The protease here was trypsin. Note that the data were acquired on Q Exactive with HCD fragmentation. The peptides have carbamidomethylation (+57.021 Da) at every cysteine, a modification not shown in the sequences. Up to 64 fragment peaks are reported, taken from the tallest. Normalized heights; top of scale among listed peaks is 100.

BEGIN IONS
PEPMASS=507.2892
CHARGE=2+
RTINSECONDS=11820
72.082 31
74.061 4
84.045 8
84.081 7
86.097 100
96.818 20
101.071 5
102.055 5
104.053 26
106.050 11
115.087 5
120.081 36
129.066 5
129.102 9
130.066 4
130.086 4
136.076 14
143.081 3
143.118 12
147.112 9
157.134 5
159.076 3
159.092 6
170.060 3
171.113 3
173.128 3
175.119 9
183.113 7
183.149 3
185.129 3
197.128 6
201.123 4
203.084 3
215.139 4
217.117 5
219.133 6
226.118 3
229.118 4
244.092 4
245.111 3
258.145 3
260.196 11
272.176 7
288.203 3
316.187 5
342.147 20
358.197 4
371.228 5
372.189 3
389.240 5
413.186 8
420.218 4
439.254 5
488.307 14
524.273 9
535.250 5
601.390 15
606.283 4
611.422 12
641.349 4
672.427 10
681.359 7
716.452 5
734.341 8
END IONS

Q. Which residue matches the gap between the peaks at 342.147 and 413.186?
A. A residue mass of 71.037, that of alanine (A), matches the observed gap of 71.039.

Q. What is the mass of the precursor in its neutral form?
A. It is 1012.564 Da, since (m/z − 1.00728) × 2 gives that value.

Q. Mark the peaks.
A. 86.097 is Imm-L/I | 72.082 is Imm-V | 104.053 is Imm-M | 342.147 is b3 | 601.390 is y5 | 488.307 is y4 | 260.196 is y2 | 672.427 is y6 | 129.102 is y1-18 | 147.112 is y1 | 84.045 is a1 | 413.186 is b4 | 183.113 is a2 | 84.081 is Imm-K-17 | 101.071 is Imm-Q | 389.240 is y3 | 102.055 is Imm-E | 157.134 is int AL-28 | 371.228 is y3-18 | 130.086 is y1-17 | 201.123 is int VE-28 | 229.118 is int VE | 185.129 is int AL | 203.084 is int MA

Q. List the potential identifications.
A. [-17.0265]-QVMALVELK (0.99)

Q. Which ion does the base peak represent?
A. m/z 86.097 is identified as Imm-L/I, representing the immonium ion of leucine or isoleucine.

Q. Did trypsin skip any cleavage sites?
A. Missed sites: 0.

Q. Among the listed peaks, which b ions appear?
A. b3 and b4.